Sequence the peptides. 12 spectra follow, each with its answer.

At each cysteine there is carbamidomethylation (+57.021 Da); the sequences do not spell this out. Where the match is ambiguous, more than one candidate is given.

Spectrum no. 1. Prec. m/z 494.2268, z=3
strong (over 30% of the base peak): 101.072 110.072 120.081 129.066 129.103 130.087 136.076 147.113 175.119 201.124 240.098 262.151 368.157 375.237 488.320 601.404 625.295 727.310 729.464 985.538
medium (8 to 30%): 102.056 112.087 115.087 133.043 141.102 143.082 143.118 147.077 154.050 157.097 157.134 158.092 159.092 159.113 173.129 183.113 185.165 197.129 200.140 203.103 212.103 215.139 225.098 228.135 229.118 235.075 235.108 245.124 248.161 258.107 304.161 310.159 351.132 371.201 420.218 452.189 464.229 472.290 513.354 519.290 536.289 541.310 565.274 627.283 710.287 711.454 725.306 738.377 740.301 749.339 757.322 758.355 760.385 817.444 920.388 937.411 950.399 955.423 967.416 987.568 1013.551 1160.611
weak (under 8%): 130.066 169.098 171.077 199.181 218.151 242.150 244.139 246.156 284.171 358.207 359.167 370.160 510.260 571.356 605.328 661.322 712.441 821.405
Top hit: SM[Oxidation]NLNFGCAVSHK (near certain, 99%)
Bonds covered: 6 of 12
Protein match: glutamine--tRNA ligase (Tb09.160.3730, Q38F32)
Taxon: Trypanosoma brucei
Neutral mass: 1479.659 Da
Order taken from the database: S1-M2, N3-F6, G7-C8, A9-V10
Peaks accounted for: 129.103: y1-H2O, 120.081: F immonium, 147.113: y1, 130.087: y1-NH3, 262.151: y5-H2O(2+), 110.072: H immonium, 371.201: y3, 541.310: y5, 133.043: C(cam) immonium, 758.355: y7, 235.075: b2, 171.077: b2-CH4SO, 284.171: y2

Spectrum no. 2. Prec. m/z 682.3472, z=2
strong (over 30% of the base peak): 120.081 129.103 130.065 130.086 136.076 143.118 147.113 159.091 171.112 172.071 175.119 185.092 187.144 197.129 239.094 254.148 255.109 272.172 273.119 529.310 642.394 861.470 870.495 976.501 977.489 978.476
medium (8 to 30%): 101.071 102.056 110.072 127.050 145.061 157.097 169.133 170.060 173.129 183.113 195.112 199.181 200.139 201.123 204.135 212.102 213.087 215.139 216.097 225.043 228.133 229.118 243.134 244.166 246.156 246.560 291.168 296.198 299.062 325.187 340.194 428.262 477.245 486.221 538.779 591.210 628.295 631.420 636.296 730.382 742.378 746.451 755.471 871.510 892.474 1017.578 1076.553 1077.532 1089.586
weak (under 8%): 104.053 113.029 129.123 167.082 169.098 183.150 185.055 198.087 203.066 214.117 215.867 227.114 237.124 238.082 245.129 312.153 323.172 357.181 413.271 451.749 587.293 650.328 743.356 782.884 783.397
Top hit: SGSDFDIITGVPR (near certain, 99%)
Bonds covered: 8 of 12
Protein match: RING-type E3 ubiquitin transferase (Tb10.70.3100, Q38BI4)
Taxon: Trypanosoma brucei
Neutral mass: 1362.680 Da
Order taken from the database: S1-G2, S3-D4, F5-D6, G10-V11
Peaks accounted for: 642.394: y6, 529.310: y5, 120.081: F immonium, 272.172: y2, 175.119: y1, 254.148: internal-GVP, 755.471: y7, 145.061: b2, 428.262: y4, 1017.578: y9, 127.050: b2-H2O, 591.210: b6-H2O

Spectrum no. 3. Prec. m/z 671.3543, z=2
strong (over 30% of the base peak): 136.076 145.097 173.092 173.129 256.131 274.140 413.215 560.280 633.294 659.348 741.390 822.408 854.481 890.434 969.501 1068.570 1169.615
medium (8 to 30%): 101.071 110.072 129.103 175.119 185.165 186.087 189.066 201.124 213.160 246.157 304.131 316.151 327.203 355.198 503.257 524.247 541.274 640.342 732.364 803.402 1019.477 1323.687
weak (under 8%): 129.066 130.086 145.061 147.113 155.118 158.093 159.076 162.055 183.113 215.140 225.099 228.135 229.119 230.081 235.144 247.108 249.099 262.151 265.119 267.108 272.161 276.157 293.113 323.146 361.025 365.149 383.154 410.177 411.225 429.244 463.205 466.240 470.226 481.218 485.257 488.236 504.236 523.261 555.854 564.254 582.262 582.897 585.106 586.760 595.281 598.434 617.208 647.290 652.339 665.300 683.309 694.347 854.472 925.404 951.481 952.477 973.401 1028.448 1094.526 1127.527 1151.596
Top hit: TATVDLTVQHEK (near certain, 99%)
Bonds covered: 10 of 11
Protein match: 40S ribosomal protein S11, putative (TB927.1.3180, Q4GYQ5)
Taxon: Trypanosoma brucei
Neutral mass: 1340.694 Da
Order taken from the database: T1-A2
Peaks accounted for: 969.501: y8, 173.092: b2, 741.390: y6, 256.131: b3-H2O, 145.097: a2, 173.129: internal-TV-CO, 1068.570: y9, 413.215: y3, 274.140: b3, 1169.615: y10, 640.342: y5, 201.124: internal-TV, 541.274: y4, 316.151: internal-TVD, 110.072: H immonium, 355.198: b4-H2O, 524.247: y4-NH3, 129.103: y1-H2O, 101.071: Q immonium, 267.108: internal-HE, 147.113: y1, 523.261: y4-H2O, 272.161: internal-ATV, 276.157: y2, 470.226: b5-H2O, 952.477: y8-NH3, 215.140: internal-LT, 228.135: internal-VQ, 485.257: y8(2+), 229.119: internal-DL, 854.472: y7, 183.113: internal-TV-H2O, 466.240: internal-TVQH, 488.236: b5, 249.099: internal-HE-H2O, 130.086: y1-NH3

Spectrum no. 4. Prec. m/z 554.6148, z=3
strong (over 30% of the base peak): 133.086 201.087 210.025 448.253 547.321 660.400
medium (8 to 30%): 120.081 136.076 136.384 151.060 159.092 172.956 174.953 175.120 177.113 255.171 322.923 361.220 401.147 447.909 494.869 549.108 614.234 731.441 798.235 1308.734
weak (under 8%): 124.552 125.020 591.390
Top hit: ENMWAVAEALVSSVR (very likely, 90%)
Bonds covered: 6 of 14
Protein match: Uncharacterized protein (Tb03.5L5.660, Q580T0)
Taxon: Trypanosoma brucei
Neutral mass: 1660.823 Da
Order taken from the database: E1-E8, S13-V14
Peaks accounted for: 448.253: y4, 547.321: y5, 660.400: y6, 201.087: internal-AE, 159.092: W immonium, 614.234: b5-H2O, 175.120: y1, 731.441: y7, 361.220: y3

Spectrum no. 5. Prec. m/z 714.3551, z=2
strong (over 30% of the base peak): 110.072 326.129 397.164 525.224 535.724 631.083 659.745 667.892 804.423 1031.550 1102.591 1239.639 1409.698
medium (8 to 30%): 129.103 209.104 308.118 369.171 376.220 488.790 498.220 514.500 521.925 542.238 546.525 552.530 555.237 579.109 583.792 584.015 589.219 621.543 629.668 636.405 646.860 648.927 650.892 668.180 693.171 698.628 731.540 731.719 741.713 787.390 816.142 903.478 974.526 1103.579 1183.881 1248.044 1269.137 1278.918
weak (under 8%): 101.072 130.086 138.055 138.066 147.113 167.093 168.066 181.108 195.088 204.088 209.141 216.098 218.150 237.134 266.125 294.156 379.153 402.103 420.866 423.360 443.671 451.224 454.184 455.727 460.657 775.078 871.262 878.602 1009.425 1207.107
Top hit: MGHAGAVVSGGQGTAK (near certain, 99%)
Bonds covered: 9 of 15
Protein match: Succinate--CoA ligase [ADP-forming] subunit alpha, mitochondrial (Tb03.48O8.710, Q582T6)
Taxon: Trypanosoma brucei
Neutral mass: 1426.696 Da
Order taken from the database: M1-G2, V8-Q12, G13-T14
Peaks accounted for: 1031.550: y12, 326.129: b3, 110.072: H immonium, 1239.639: y14, 1102.591: y13, 804.423: y9, 397.164: b4, 525.224: b6, 903.478: y10, 974.526: y11, 369.171: a4, 129.103: y1-H2O, 787.390: y9-NH3, 308.118: b3-H2O, 376.220: y4, 218.150: y2, 147.113: y1, 454.184: b5, 379.153: b4-H2O, 130.086: y1-NH3, 101.072: Q immonium, 266.125: internal-GHA

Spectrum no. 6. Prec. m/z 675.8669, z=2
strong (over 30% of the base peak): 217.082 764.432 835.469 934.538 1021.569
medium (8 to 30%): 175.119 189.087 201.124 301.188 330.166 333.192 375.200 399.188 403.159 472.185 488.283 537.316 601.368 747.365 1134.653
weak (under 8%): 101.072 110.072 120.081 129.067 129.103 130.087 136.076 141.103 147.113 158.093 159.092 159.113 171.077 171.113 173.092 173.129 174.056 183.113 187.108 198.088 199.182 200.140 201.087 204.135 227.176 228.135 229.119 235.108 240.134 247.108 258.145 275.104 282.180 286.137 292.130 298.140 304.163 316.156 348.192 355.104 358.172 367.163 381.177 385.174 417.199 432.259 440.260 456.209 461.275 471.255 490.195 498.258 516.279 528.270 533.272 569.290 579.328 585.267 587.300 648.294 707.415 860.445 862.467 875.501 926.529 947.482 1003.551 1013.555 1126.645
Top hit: TDISVAYLLAER (near certain, 99%)
Bonds covered: 10 of 11
Protein match: Sodium stibogluconate resistance protein (Tb07.27E10.660, Q57ZF5)
Taxon: Trypanosoma brucei
Neutral mass: 1349.719 Da
Order taken from the database: T1-D2
Peaks accounted for: 835.469: y7, 1021.569: y9, 764.432: y6, 934.538: y8, 217.082: b2, 399.188: b4-H2O, 175.119: y1, 601.368: y5, 488.283: y4, 1134.653: y10, 201.124: internal-IS, 375.200: y3, 189.087: a2, 330.166: b3, 417.199: b4, 136.076: Y immonium, 187.108: internal-SV, 348.192: internal-AYL, 471.255: y4-NH3, 304.163: y2, 258.145: internal-SVA, 199.182: internal-LL-CO, 173.129: internal-IS-CO, 498.258: b5-H2O, 183.113: internal-IS-H2O, 358.172: y3-NH3, 227.176: internal-LL, 235.108: internal-AY, 159.113: internal-SV-CO, 1003.551: y9-H2O, 229.119: internal-DI, 158.093: y1-NH3, 461.275: internal-AYLL, 569.290: b6-H2O, 171.113: internal-VA, 587.300: b6, 201.087: internal-AE, 173.092: internal-AE-CO, 240.134: internal-SVA-H2O

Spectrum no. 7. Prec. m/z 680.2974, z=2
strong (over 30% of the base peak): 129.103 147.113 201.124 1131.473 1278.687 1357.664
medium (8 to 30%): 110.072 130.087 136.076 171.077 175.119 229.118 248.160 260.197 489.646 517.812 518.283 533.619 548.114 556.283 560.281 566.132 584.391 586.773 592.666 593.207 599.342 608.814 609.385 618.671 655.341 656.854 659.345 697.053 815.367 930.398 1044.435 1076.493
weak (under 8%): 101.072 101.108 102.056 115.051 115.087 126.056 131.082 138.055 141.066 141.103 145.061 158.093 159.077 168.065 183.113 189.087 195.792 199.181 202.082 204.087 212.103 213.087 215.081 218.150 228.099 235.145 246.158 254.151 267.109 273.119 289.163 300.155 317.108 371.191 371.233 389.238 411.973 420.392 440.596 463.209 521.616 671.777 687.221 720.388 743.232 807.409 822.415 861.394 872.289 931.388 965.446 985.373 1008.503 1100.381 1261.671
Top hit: DLSNDCHEELK (near certain, 99%)
Bonds covered: 9 of 10
Protein match: Activator of Hsp90 ATPase AHSA1-like N-terminal domain-containing protein (Tb10.61.3210, Q388M8)
Taxon: Trypanosoma brucei
Neutral mass: 1358.580 Da
Order taken from the database: D1-L2
Peaks accounted for: 201.124: a2, 1131.473: y9, 129.103: y1-H2O, 147.113: y1, 130.087: y1-NH3, 229.118: b2, 110.072: H immonium, 260.197: y2, 815.367: y6, 1044.435: y8, 518.283: y4, 655.341: y5, 930.398: y7, 671.777: prec-NH3(2+), 102.056: E immonium, 1100.381: b9, 371.233: y3-H2O, 389.238: y3, 317.108: internal-SND, 101.108: K immonium

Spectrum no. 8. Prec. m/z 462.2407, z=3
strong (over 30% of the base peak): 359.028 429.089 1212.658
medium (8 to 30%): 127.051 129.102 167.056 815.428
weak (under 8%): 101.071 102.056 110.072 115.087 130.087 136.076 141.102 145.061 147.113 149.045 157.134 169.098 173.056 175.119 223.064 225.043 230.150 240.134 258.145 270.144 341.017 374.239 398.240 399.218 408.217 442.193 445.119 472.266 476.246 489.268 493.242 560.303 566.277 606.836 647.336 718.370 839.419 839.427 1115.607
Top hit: GDPATKPASADVQK (near certain, 99%)
Bonds covered: 10 of 13
Protein match: Uncharacterized protein (Tb09.211.1470, Q38E08)
Taxon: Trypanosoma brucei
Neutral mass: 1383.700 Da
Order taken from the database: G1-D2, A4-T5, V12-Q13
Peaks accounted for: 1212.658: y12, 129.102: y1-H2O, 815.428: y8, 147.113: y1, 1115.607: y11, 130.087: y1-NH3, 101.071: Q immonium, 173.056: b2, 647.336: y6, 606.836: y12(2+), 145.061: a2, 270.144: internal-PAT, 374.239: y3, 408.217: y8(2+), 258.145: y2-NH3, 489.268: y4, 560.303: y5, 472.266: y9(2+), 398.240: internal-PATK, 718.370: y7, 442.193: b5

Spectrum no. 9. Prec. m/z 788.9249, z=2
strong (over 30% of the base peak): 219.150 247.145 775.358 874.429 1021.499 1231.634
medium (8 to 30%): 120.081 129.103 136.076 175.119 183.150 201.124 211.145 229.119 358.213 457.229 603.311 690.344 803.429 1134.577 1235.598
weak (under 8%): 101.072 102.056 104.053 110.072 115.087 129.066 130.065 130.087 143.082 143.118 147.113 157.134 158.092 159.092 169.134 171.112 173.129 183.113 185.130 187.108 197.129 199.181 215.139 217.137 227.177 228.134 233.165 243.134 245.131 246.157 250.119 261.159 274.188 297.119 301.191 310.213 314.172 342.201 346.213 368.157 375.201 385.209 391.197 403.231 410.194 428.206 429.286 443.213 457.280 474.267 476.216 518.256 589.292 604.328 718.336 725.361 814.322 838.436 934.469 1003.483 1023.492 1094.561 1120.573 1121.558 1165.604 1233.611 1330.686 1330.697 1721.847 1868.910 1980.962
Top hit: FVVPLFVGDEVEAR (near certain, 99%)
Bonds covered: 12 of 13
Protein match: MaoC-like dehydratase, putative (Tb08.29O9.70, Q580H9)
Taxon: Trypanosoma brucei
Neutral mass: 1575.835 Da
Order taken from the database: F1-V2
Peaks accounted for: 1231.634: y11, 1021.499: y9, 247.145: b2, 775.358: y7, 219.150: a2, 874.429: y8, 183.150: internal-PL-CO, 211.145: internal-PL, 120.081: F immonium, 229.119: internal-EV, 358.213: internal-PLF, 201.124: internal-EV-CO, 1134.577: y10, 175.119: y1, 603.311: y5, 246.157: y2, 457.280: internal-VPLF, 197.129: internal-VP, 718.336: y6, 1330.697: y12, 474.267: y4, 1003.483: y9-H2O, 169.134: internal-VP-CO, 346.213: b3, 261.159: internal-LF, 233.165: internal-LF-CO, 375.201: y3, 102.056: E immonium, 310.213: internal-VPL, 158.092: y1-NH3

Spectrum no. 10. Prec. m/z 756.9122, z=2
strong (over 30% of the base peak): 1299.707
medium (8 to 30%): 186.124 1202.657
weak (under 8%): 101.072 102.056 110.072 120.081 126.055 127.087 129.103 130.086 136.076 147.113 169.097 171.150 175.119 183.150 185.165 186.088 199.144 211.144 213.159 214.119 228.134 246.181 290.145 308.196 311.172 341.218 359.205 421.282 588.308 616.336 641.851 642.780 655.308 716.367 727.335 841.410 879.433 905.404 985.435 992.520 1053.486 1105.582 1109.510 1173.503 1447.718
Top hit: NVPPLLYQQTPSR (near certain, 99%)
Bonds covered: 8 of 12
Protein match: Glycerol-3-phosphate dehydrogenase (Tb11.02.5280, Q384S7)
Taxon: Trypanosoma brucei
Neutral mass: 1511.810 Da
Order taken from the database: N1-V2, P4-L5, Q9-T10, P11-S12
Peaks accounted for: 1299.707: y11, 1202.657: y10, 186.124: a2, 879.433: y7, 992.520: y8, 136.076: Y immonium, 101.072: Q immonium, 175.119: y1, 716.367: y6, 214.119: b2, 308.196: internal-PPL, 359.205: y3, 183.150: internal-PL-CO, 421.282: internal-PPLL, 211.144: internal-PL, 311.172: b3, 641.851: y11-NH3(2+), 588.308: y5

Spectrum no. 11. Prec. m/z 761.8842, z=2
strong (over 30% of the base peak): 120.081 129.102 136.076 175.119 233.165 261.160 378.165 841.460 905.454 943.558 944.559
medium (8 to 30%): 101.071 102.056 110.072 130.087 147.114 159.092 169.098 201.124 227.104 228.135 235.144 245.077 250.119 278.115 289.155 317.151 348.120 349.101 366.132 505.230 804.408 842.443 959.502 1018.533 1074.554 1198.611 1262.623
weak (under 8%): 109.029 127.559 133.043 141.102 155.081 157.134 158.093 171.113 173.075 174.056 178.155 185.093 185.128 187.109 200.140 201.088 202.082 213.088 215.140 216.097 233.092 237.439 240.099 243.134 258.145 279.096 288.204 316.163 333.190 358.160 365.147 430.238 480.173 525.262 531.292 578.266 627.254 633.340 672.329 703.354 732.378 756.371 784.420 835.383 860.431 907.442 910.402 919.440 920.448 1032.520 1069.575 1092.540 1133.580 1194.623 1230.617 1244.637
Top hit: FLEDIGGIM[Oxidation]ENIR (near certain, 99%)
Bonds covered: 7 of 12
Protein match: Nuclear segregation protein (Tb10.61.2670, Q388I7)
Taxon: Trypanosoma brucei
Neutral mass: 1521.754 Da
Order taken from the database: F1-L2, G6-M9, E10-N11
Peaks accounted for: 120.081: F immonium, 233.165: a2, 905.454: y8, 175.119: y1, 841.460: y8-CH4SO, 261.160: b2, 1262.623: y11, 1198.611: y11-CH4SO, 505.230: b4, 102.056: E immonium, 228.135: internal-IGG, 1018.533: y9, 1133.580: y10, 158.093: y1-NH3, 288.204: y2, 1069.575: y10-CH4SO, 531.292: y4, 358.160: internal-LED

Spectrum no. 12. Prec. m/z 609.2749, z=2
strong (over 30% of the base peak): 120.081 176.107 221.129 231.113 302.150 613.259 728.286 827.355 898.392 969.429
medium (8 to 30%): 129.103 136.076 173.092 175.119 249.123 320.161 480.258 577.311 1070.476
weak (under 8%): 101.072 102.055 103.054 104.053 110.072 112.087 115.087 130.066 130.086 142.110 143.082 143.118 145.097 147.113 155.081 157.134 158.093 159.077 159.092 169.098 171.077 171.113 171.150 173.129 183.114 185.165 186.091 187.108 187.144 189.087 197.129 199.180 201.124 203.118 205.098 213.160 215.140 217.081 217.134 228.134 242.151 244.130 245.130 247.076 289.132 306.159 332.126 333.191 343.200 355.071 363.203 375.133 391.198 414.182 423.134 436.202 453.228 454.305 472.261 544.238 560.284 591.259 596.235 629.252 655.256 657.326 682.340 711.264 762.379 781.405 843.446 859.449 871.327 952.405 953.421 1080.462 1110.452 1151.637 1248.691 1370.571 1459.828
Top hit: FTAAVDCFMR (near certain, 99%)
Bonds covered: 9 of 9
Protein match: Flagellar attachment zone protein 1 conserved domain-containing protein (1F7.250, Q586D0)
Taxon: Trypanosoma brucei
Neutral mass: 1216.535 Da
Order taken from the database: none
Peaks accounted for: 969.429: y8, 120.081: F immonium, 728.286: y5, 898.392: y7, 827.355: y6, 231.113: b2-H2O, 613.259: y4, 221.129: a2, 302.150: b3-H2O, 175.119: y1, 249.123: b2, 1070.476: y9, 320.161: b3, 173.092: internal-TA, 244.130: internal-TAA, 143.118: internal-AV-CO, 391.198: b4, 145.097: internal-TA-CO, 143.082: internal-AA, 453.228: y3, 115.087: internal-AA-CO, 171.113: internal-AV, 158.093: y1-NH3, 306.159: y2, 363.203: a4, 711.264: y5-NH3, 104.053: M immonium, 423.134: internal-DCF, 242.151: internal-AAV, 596.235: y4-NH3, 436.202: y3-NH3, 112.087: R-NH3 immonium, 343.200: internal-TAAV, 414.182: y6(2+), 155.081: internal-TA-H2O, 952.405: y8-NH3, 375.133: internal-VDC, 289.132: y2-NH3

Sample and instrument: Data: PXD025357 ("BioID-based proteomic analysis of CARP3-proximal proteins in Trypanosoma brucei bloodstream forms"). The sample was obtained from Trypanosoma brucei. Enzyme: trypsin. MS/MS acquired on Q Exactive. The software merged each recognised isotope cluster into one peak at charge 1.